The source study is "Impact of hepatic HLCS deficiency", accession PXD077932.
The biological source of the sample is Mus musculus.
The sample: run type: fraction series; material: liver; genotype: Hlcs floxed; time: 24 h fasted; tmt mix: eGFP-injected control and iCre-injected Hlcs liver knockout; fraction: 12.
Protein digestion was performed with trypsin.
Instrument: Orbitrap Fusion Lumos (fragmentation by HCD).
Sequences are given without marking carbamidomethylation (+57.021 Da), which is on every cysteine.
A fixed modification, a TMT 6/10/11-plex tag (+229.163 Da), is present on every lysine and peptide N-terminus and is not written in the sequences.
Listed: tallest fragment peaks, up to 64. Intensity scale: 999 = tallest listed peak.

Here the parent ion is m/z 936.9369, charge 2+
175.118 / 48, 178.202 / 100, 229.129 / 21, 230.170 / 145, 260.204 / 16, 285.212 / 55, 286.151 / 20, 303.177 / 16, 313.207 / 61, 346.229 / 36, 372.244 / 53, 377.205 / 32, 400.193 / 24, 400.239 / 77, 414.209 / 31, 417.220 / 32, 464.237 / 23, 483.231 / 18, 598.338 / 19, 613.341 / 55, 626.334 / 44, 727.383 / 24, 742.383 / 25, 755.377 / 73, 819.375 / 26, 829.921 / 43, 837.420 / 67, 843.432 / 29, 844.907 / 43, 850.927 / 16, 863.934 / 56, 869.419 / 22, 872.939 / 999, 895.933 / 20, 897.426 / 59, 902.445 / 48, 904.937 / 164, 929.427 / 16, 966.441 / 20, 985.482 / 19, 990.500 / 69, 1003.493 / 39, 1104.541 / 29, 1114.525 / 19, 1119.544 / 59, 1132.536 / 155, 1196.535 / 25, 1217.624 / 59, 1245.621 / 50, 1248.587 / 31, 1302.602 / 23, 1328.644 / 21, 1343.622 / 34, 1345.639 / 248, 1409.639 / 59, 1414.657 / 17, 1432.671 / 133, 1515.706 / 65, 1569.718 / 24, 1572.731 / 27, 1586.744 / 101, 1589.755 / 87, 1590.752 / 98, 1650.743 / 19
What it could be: {"M[Oxidation]SPEEFTEIM[Oxidation]NQR": "90%"}
Mods: oxidation on M1 and oxidation on M10
Molecular formula: C75[13C]4H126N19[15N]O28S2
Calculated monoisotopic mass: 1871.8596 Da
Precursor mass error: -0.2 ppm
Protein match: Hydroxymethylglutaryl-CoA synthase, mitochondrial (Hmgcs2, P54869)
Taxon: Mus musculus
Precursor neutral mass: 1871.859 Da
Residues whose order the peaks leave open: P3-E5, T7-E8, I9-M10
Assignments: 175.118 = y1, 303.177 = y2, 417.220 = y3, 1409.639 = y11, 377.205 = b1, 464.237 = b2, 819.375 = b5, 966.441 = b6, 1196.535 = b8, 286.151 = y2-NH3, 400.193 = y3-NH3, 613.341 = y5-CH4SO, 742.383 = y6-CH4SO, 843.432 = y7-CH4SO, 990.500 = y8-CH4SO, 1119.544 = y9-CH4SO, 1248.587 = y10-CH4SO, 1345.639 = y11-CH4SO, 1432.671 = y12-CH4SO, 400.239 = b2-CH4SO, 626.334 = b4-CH4SO, 755.377 = b5-CH4SO, 902.445 = b6-CH4SO, 1003.493 = b7-CH4SO, 1132.536 = b8-CH4SO, 1245.621 = b9-CH4SO, 904.937 = precursor-CH4SO^2+, 230.170 = cleaved tag